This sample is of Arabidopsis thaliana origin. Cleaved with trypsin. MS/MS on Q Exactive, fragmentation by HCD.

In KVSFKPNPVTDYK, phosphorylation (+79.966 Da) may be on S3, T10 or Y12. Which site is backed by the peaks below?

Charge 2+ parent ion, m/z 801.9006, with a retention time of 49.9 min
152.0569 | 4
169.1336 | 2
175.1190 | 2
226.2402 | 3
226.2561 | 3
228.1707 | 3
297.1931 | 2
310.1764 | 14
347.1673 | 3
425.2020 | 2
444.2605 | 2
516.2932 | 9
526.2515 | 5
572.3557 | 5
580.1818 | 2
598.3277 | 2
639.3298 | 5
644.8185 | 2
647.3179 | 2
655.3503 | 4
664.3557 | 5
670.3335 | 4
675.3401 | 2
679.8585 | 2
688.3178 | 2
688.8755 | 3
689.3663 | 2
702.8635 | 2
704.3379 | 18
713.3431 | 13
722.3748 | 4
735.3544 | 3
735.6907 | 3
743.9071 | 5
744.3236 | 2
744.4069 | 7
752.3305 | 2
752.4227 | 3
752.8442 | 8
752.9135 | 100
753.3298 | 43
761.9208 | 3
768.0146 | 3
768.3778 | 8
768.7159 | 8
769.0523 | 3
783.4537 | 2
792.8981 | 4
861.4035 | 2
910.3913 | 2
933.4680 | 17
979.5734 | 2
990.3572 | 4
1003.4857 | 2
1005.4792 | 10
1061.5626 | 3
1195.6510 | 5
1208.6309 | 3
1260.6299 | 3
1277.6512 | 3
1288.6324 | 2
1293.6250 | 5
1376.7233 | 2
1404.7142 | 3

Take y4 at 526.2515, b5 at 670.3335 and y8 at 933.4680: this evidence fits S3 and not T10. The fragment evidence, y2 at 310.1764, y8 at 933.4680 and b11 at 1293.6250, agrees with S3 but not with Y12. The location is S3: KVS[Phospho]FKPNPVTDYK.

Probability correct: 0.99
Peak identities:
mz,ion
228.1707,b2
297.1931,b3-H3PO4
310.1764,y2
425.2020,y3
444.2605,b4-H3PO4
526.2515,y4
572.3557,b5-H3PO4
598.3277,b11-H3PO4^2
639.3298,y11-H3PO4^2
647.3179,b11^2
670.3335,b5
679.8585,b12-H3PO4^2
688.3178,y11^2
722.3748,y6
752.9135,precursor-H3PO4^2
783.4537,b7-H3PO4
792.8981,precursor-H2O^2
933.4680,y8
979.5734,b9-H3PO4
1061.5626,y9
1195.6510,b11-H3PO4
1208.6309,y10
1277.6512,y11-H3PO4
1293.6250,b11
1376.7233,y12-H3PO4